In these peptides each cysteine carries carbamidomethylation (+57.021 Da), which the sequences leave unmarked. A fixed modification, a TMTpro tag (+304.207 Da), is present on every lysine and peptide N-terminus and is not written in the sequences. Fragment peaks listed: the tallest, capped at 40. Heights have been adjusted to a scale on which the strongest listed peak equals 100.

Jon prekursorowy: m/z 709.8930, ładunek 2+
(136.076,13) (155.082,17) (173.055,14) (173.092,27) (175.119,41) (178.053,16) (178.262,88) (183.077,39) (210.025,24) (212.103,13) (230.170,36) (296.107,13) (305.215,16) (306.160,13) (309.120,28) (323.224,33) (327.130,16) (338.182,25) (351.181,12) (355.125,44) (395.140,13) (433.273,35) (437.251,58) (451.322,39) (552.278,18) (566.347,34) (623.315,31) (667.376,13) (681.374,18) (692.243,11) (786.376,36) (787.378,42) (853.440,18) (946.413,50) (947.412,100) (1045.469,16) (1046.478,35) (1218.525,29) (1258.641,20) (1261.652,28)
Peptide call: QFSAN[+0.9840]DK (prob. 75%); else something unlisted (prob. 25%)
Observed mass: 1417.771 Da
Fragment assignments:
ion	m/z
intact tag	305.215
b1	433.273
y1	451.322
y2	566.347
b3	667.376
y3	681.374
b5	853.440

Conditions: Organism(s): Mus musculus. Proteolysis: trypsin. Tandem mass spectra were obtained on Orbitrap Fusion Lumos by means of HCD fragmentation.